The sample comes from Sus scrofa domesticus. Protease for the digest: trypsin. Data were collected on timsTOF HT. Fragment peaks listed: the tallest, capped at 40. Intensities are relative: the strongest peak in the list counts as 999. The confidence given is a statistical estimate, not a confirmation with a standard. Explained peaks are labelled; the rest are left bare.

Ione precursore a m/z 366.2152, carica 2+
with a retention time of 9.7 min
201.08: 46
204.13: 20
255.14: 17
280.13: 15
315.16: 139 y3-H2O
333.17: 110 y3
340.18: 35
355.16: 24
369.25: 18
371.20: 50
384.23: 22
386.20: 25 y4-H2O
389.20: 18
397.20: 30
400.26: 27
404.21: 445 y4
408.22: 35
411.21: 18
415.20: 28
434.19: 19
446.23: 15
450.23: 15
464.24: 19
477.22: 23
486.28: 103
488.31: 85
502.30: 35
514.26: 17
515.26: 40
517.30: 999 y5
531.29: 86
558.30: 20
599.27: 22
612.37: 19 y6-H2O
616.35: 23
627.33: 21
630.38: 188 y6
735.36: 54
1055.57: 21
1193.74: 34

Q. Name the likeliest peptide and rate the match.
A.
#1 TLIAEGK, confident, 98%

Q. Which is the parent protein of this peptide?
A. Complement C3 (C3, P01025), residues 1329 to 1335 (shared; other genes: 2).

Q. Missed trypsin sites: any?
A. None present.

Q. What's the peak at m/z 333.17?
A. The peak at m/z 333.17 is the ion y3, which here means the last 3 residues (EGK), charge 1+.